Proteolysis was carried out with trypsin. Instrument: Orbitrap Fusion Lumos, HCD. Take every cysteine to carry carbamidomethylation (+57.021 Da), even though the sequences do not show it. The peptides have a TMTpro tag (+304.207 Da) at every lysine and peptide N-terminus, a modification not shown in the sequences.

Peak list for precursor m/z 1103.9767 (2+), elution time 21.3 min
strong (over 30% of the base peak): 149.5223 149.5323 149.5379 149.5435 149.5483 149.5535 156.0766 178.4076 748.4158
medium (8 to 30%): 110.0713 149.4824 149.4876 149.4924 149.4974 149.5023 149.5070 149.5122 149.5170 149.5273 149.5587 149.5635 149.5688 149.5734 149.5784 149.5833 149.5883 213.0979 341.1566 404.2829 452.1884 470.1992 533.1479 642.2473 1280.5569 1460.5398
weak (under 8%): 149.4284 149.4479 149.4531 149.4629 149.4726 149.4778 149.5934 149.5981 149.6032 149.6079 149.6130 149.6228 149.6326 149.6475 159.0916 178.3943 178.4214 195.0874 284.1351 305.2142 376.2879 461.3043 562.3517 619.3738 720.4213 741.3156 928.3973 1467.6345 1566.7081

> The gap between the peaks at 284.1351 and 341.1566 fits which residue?
A gap of 57.0215 fits glycine (G), residue mass 57.0215.

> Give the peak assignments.
156.0766 y1 +H | 213.0979 y2 +G | 284.1351 y3 +A | 341.1566 y4 +G | 470.1992 y5 +E | 642.2473 y7 +GD | 741.3156 y8 +V | 404.2829 b1 +V | 461.3043 b2 +G | 562.3517 b3 +T | 619.3738 b4 +G | 748.4158 b5 +E | 1280.5569 b9 | 195.0874 y2-H2O | 452.1884 y5-H2O | 376.2879 a1 | 720.4213 a5 | 533.1479 int. PCCD | 110.0713 immonium H | 159.0916 immonium W | 305.2142 cleaved tag

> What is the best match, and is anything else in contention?
VGTGEPCCDWVGDEGAGH
Posterior probability: 0.99

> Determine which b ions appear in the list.
b1, b2, b3, b4, b5 and b9.

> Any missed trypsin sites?
Zero missed sites.